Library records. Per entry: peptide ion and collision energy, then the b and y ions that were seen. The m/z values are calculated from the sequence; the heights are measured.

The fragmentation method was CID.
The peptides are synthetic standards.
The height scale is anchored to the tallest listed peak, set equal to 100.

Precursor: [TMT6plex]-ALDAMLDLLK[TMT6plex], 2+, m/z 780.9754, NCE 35
> 301.207: 11 "b1"
> 376.276: 32 "y1"
> 414.291: 12 "b2"
> 415.781: 1 "y5(2+)"
> 489.360: 16 "y2"
> 529.318: 100 "b3"
> 600.355: 19 "b4"
> 602.444: 82 "y3"
> 717.471: 23 "y4"
> 731.396: 23 "b5"
> 830.555: 18 "y5"
> 844.480: 17 "b6"
> 959.507: 74 "b7"
> 961.595: 16 "y6"
> 1032.632: 76 "y7"
> 1072.591: 18 "b8"
> 1147.659: 18 "y8"
> 1185.675: 19 "b9"
> 1260.744: 14 "y9"

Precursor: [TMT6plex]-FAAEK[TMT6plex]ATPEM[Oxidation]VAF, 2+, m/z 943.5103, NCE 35
> 377.239: 4 "b1"
> 448.276: 5 "b2"
> 519.313: 4 "b3"
> 538.829: 6 "b6(2+)"
> 589.353: 30 "b7(2+)"
> 619.836: 1 "y9(2+)"
> 637.879: 1 "b8(2+)"
> 648.355: 10 "b4"
> 702.400: 47 "b9(2+)"
> 709.323: 14 "y6"
> 755.395: 4 "y12(2+)"
> 775.918: 64 "b10(2+)"
> 810.370: 5 "y7"
> 825.452: 82 "b11(2+)"
> 860.971: 100 "b12(2+)"
> 881.407: 3 "y8"
> 1005.613: 11 "b5"
> 1076.651: 19 "b6"
> 1177.698: 60 "b7"
> 1238.665: 5 "y9"
> 1367.708: 2 "y10"
> 1403.793: 3 "b9"
> 1438.745: 3 "y11"
> 1509.782: 3 "y12"

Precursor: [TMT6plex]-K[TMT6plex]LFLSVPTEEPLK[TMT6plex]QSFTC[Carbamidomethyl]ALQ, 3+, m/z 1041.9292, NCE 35
> 424.294: 10 "b3(2+)"
> 480.836: 17 "b4(2+)"
> 491.228: 2 "y4"
> 524.352: 29 "b5(2+)"
> 573.886: 56 "b6(2+)"
> 587.428: 10 "b1"
> 592.276: 2 "y5"
> 622.413: 5 "b7(2+)"
> 672.936: 12 "b8(2+)"
> 700.512: 7 "b2"
> 737.458: 34 "b9(2+)"
> 739.344: 7 "y6"
> 761.418: 15 "y11(2+)"
> 801.979: 100 "b10(2+)"
> 825.940: 12 "y12(2+)"
> 826.376: 7 "y7"
> 847.581: 10 "b3"
> 850.505: 15 "b11(2+)"
> 890.461: 49 "y13(2+)"
> 907.047: 20 "b12(2+)"
> 940.985: 10 "y14(2+)"
> 954.435: 34 "y8"
> 960.665: 24 "b4"
> 989.511: 39 "y15(2+)"
> 1047.697: 15 "b5"
> 1085.676: 88 "b13(2+)"
> 1139.104: 2 "y18(2+)"
> 1146.765: 78 "b6"
> 1149.706: 37 "b14(2+)"
> 1193.222: 20 "b15(2+)"
> 1212.638: 2 "y19(2+)"
> 1243.818: 7 "b7"
> 1266.756: 54 "b16(2+)"
> 1269.180: 5 "y20(2+)"
> 1311.693: 12 "y9"
> 1317.280: 46 "b17(2+)"
> 1344.865: 32 "b8"
> 1397.295: 20 "b18(2+)"
> 1424.777: 5 "y10"
> 1432.814: 61 "b19(2+)"
> 1473.908: 10 "b9"
> 1489.356: 22 "b20(2+)"
> 1521.830: 29 "y11"
> 1602.951: 22 "b10"
> 1650.872: 5 "y12"
> 1779.915: 2 "y13"
> 1978.015: 12 "y15"

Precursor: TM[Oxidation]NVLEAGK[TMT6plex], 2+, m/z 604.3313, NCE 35
> 249.090: 10 "b2"
> 363.133: 8 "b3"
> 376.276: 22 "y1"
> 423.268: 1 "y6(2+)"
> 433.297: 86 "y2"
> 462.202: 53 "b4"
> 480.290: 2 "y7(2+)"
> 504.334: 77 "y3"
> 553.807: 3 "y8(2+)"
> 575.286: 31 "b5"
> 633.377: 70 "y4"
> 704.328: 29 "b6"
> 746.461: 100 "y5"
> 775.365: 31 "b7"
> 832.387: 7 "b8"
> 845.529: 8 "y6"
> 959.572: 21 "y7"

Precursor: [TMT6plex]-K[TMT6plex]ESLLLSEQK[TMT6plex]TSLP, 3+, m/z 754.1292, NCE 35
> 458.797: 3 "b4(2+)"
> 515.339: 5 "b5(2+)"
> 571.881: 6 "b6(2+)"
> 615.397: 13 "b7(2+)"
> 616.358: 1 "y9(2+)"
> 679.918: 5 "b8(2+)"
> 716.471: 100 "b2"
> 743.948: 1 "b9(2+)"
> 902.551: 1 "y6"
> 922.577: 3 "b10(2+)"
> 973.100: 1 "b11(2+)"
> 1016.617: 5 "b12(2+)"
> 1073.159: 4 "b13(2+)"
> 1118.625: 1 "y8"

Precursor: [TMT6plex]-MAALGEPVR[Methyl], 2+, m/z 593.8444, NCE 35
> 189.135: 12 "y1"
> 361.211: 15 "b1"
> 385.256: 57 "y3"
> 432.248: 15 "b2"
> 503.285: 22 "b3"
> 514.298: 2 "y4"
> 571.320: 16 "y5"
> 616.369: 23 "b4"
> 673.390: 13 "b5"
> 684.404: 11 "y6"
> 755.441: 16 "y7"
> 802.433: 100 "b6"
> 826.478: 35 "y8"
> 899.486: 6 "b7"
> 998.554: 26 "b8"

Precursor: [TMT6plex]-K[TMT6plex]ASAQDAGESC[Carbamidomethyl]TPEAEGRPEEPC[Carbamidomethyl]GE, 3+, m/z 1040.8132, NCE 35
> 365.113: 2 "y3"
> 373.252: 2 "b3(2+)"
> 408.771: 2 "b4(2+)"
> 462.165: 24 "y4"
> 472.800: 8 "b5(2+)"
> 530.314: 77 "b6(2+)"
> 565.832: 14 "b7(2+)"
> 587.428: 4 "b1"
> 591.208: 2 "y5"
> 594.343: 13 "b8(2+)"
> 658.465: 46 "b2"
> 702.380: 24 "b10(2+)"
> 720.250: 3 "y6"
> 728.804: 17 "y13(2+)"
> 745.497: 3 "b3"
> 779.328: 8 "y14(2+)"
> 782.396: 23 "b11(2+)"
> 816.534: 4 "b4"
> 817.303: 21 "y7"
> 832.919: 60 "b12(2+)"
> 859.343: 2 "y15(2+)"
> 881.446: 4 "b13(2+)"
> 902.859: 4 "y16(2+)"
> 944.593: 8 "b5"
> 945.967: 37 "b14(2+)"
> 967.381: 9 "y17(2+)"
> 973.404: 31 "y8"
> 981.486: 21 "b15(2+)"
> 995.891: 9 "y18(2+)"
> 1030.426: 15 "y9"
> 1031.410: 7 "y19(2+)"
> 1046.007: 3 "b16(2+)"
> 1059.620: 20 "b6"
> 1074.518: 4 "b17(2+)"
> 1130.657: 10 "b7"
> 1152.568: 62 "b18(2+)"
> 1159.468: 16 "y10"
> 1187.678: 5 "b8"
> 1188.471: 2 "y22(2+)"
> 1230.505: 22 "y11"
> 1231.987: 10 "y23(2+)"
> 1265.616: 12 "b20(2+)"
> 1267.506: 1 "y24(2+)"
> 1316.721: 21 "b9"
> 1330.137: 100 "b21(2+)"
> 1359.548: 4 "y12"
> 1378.664: 1 "b22(2+)"
> 1403.753: 5 "b10"
> 1456.601: 64 "y13"
> 1458.679: 10 "b23(2+)"
> 1557.649: 10 "y14"
> 1563.784: 3 "b11"
> 1664.831: 7 "b12"
> 1717.679: 3 "y15"
> 1804.711: 7 "y16"
> 1890.927: 1 "b14"
> 1990.775: 1 "y18"

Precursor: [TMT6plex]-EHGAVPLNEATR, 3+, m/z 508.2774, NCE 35
> 248.639: 3 "b2(2+)"
> 277.150: 12 "b3(2+)"
> 312.669: 47 "b4(2+)"
> 347.204: 3 "y3"
> 362.203: 55 "b5(2+)"
> 400.717: 100 "y7(2+)"
> 410.729: 3 "b6(2+)"
> 450.251: 8 "y8(2+)"
> 467.271: 4 "b7(2+)"
> 476.246: 2 "y4"
> 496.272: 3 "b2"
> 524.293: 1 "b8(2+)"
> 553.293: 1 "b3"
> 588.814: 1 "b9(2+)"
> 590.289: 10 "y5"
> 624.330: 13 "b4"
> 703.373: 3 "y6"
> 723.399: 39 "b5"
> 800.426: 49 "y7"
> 899.495: 2 "y8"

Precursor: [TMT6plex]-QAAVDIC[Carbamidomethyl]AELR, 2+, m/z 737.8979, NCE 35
> 288.203: 22 "y2"
> 358.229: 23 "b1"
> 417.246: 1 "y3"
> 429.266: 16 "b2"
> 488.283: 3 "y4"
> 500.303: 22 "b3"
> 559.287: 3 "y10(2+)"
> 599.371: 19 "b4"
> 648.313: 5 "y5"
> 714.398: 100 "b5"
> 761.397: 97 "y6"
> 827.482: 15 "b6"
> 876.424: 15 "y7"
> 975.493: 14 "y8"
> 987.513: 9 "b7"
> 1046.530: 21 "y9"
> 1058.550: 7 "b8"
> 1117.567: 34 "y10"
> 1187.593: 32 "b9"
> 1300.677: 8 "b10"